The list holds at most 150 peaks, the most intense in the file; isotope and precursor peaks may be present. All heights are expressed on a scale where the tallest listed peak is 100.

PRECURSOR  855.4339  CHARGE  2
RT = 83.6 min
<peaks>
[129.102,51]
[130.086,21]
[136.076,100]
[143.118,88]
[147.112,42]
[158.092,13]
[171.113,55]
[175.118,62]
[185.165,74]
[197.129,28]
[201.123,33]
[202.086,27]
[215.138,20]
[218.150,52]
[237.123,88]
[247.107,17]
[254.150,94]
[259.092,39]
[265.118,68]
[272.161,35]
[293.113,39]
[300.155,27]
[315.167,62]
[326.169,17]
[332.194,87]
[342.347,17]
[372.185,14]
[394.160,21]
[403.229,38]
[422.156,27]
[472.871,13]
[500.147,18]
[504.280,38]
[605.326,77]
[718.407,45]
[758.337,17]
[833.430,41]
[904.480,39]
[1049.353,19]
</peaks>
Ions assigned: 129.10 y1-H2O, 130.09 y1-NH3, 136.08 Y immonium, 143.12 a2, 147.11 y1, 171.11 b2, 197.13 internal IT-H2O, 201.12 y2-NH3, 215.14 internal IT, 218.15 y2, 237.12 internal TY-CO, 247.11 internal TY-H2O, 254.15 b3-H2O, 259.09 internal EE, 265.12 internal TY, 272.16 b3, 293.11 internal YE, 300.16 internal LAD, 315.17 y3-NH3, 332.19 y3, 394.16 internal TYE, 403.23 y4, 422.16 internal YEE, 504.28 y5, 605.33 y6, 718.41 y7, 833.43 y8, 904.48 y9
Plausible peptides:
1) GITYEELADITTANAK (firm, 99%)
Calculated mass: 1708.8519 Da; Mass error: +0.8 ppm; Share of listed intensity explained: 83%; Protein match: Hydrolase, TatD family protein (BG04_2334, A0A0B6AVQ8); Protein positions: 234-249; Residues the ladder does not order: G1-I2, Y4-L7

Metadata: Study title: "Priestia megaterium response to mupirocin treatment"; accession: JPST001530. The sample analysed here came from Priestia megaterium NBRC 15308 = ATCC 14581. Enzyme used for proteolysis: trypsin. MS used: Q Exactive.